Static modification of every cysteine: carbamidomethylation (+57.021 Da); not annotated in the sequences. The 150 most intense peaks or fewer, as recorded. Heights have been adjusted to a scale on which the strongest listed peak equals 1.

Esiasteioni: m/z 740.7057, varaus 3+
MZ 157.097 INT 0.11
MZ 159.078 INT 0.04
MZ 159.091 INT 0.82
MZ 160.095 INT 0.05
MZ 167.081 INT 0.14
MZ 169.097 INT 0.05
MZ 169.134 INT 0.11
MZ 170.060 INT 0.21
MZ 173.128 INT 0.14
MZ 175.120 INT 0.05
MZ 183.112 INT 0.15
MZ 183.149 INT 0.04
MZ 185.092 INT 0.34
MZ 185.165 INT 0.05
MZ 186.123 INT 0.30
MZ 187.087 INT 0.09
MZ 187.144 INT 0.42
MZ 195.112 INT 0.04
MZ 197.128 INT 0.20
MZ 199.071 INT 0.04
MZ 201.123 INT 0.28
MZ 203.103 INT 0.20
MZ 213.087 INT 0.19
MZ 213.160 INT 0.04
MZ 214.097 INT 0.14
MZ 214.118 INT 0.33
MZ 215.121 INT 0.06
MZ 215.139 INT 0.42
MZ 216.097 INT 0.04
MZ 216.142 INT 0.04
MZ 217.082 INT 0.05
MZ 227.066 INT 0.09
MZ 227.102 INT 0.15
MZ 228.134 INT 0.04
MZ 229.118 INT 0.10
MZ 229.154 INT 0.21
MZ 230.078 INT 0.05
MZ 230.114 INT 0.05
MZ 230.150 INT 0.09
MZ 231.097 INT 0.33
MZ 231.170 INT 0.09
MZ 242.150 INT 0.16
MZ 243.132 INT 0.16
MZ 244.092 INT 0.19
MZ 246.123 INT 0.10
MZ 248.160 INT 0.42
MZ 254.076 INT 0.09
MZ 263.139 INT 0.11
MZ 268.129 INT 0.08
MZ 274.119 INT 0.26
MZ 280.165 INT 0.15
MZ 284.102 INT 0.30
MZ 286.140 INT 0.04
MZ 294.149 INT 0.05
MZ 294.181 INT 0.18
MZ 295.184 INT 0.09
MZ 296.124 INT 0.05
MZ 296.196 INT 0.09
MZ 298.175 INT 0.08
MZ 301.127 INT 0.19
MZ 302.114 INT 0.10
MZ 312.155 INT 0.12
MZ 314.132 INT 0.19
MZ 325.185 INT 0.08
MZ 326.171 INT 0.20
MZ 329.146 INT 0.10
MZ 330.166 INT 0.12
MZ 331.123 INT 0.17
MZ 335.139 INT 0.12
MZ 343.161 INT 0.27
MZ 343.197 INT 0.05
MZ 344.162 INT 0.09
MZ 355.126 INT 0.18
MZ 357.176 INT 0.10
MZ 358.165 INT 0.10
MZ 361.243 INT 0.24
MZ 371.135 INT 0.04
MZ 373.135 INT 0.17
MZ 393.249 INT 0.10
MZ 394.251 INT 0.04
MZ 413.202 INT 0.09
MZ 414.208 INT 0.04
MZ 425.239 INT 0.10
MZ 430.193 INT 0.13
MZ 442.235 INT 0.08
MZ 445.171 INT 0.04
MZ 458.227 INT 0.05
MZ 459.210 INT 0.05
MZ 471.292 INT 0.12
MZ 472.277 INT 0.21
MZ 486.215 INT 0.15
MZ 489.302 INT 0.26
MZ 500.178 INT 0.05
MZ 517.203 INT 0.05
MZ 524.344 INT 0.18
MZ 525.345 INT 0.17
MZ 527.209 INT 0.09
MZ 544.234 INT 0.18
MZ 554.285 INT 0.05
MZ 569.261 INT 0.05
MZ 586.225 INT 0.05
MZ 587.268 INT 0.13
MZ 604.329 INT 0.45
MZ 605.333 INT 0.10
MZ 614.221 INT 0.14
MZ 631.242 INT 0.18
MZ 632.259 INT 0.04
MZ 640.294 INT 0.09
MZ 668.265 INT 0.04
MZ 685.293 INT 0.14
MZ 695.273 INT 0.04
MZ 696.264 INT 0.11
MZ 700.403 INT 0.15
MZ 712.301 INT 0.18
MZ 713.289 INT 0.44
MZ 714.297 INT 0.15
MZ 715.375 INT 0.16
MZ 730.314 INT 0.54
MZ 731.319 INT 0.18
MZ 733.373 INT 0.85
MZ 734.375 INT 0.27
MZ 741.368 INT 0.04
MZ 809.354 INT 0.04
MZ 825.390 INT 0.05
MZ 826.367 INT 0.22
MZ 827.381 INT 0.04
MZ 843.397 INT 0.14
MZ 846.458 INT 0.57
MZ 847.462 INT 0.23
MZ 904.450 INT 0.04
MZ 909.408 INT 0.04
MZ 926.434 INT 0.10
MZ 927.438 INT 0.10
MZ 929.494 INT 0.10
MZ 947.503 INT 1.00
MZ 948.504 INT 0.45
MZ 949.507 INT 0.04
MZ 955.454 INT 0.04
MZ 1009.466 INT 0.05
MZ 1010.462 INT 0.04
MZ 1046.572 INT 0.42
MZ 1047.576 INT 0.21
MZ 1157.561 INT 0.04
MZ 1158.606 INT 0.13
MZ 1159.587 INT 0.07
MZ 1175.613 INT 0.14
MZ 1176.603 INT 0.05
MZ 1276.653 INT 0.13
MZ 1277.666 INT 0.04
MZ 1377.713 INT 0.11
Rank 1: WNTDNVLTTEVTLEDQLTK [confident]
Mods: none
Molecular formula: C96H154N24O36
Explained intensity: 70%
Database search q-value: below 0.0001
Taxon: Danio rerio
Observed mass: 2219.095 Da
Peaks accounted for: imm W (159.091) | imm W iso1 (160.095) | internal VT-CO (173.128) | internal VT-H2O (183.112) | internal TT-H2O (185.092) | internal VL-CO (185.165) | internal NV-CO (186.123) | internal LT-CO (187.144) | internal LT-H2O (197.128) | internal TD-H2O (199.071) | internal VT (201.123) | internal TT (203.103) | internal TE-H2O (213.087) | internal VL (213.160) | internal NV (214.118) | internal NV iso1 (215.121) | internal LT (215.139) | internal NT (216.097) | internal LT iso1 (216.142) | internal TD (217.082) | internal EV (229.118) | internal DN (230.078) | y2-H2O (230.150) | internal TE (231.097) | internal QL (242.150) | internal LE (243.132) | internal DQ (244.092) | y2 (248.160) | b2-NH3 (284.102) | b2 (301.127) | internal TEV-H2O (312.155) | internal QLT-H2O (325.185) | internal DNV (329.146) | internal TEV (330.166) | internal NTD (331.123) | internal QLT (343.197) | internal EDQ-H2O (355.126) | internal DQL (357.176) | y3 (361.243) | internal EDQ (373.135) | internal TDNV (430.193) | internal TLED (459.210) | y4-H2O (471.292) | y4-NH3 (472.277) | internal LEDQ (486.215) | y4 (489.302) | b4-NH3 (500.178) | b4 (517.203) | y5 (604.329) | y5 iso1 (605.333) | b5-NH3 (614.221) | b5 (631.242) | b6-H2O (712.301) | b6-NH3 (713.289) | b6-NH3 iso1 (714.297) | b6 (730.314) | b6 iso1 (731.319) | y6 (733.373) | y6 iso1 (734.375) | b7-H2O (825.390) | b7-NH3 (826.367) | b7 (843.397) | y7 (846.458) | y7 iso1 (847.462) | b8-H2O (926.434) | b8-H2O iso1 (927.438) | y8-H2O (929.494) | y8 (947.503) | y8 iso1 (948.504) | y8 iso2 (949.507) | y9 (1046.572) | y9 iso1 (1047.576) | y10 (1175.613) | y11 (1276.653) | y11 iso1 (1277.666) | y12 (1377.713)

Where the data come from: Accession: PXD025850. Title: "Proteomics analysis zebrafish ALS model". Material from Danio rerio was analysed. Digestion was done with trypsin. Mass spectrometer: Q Exactive.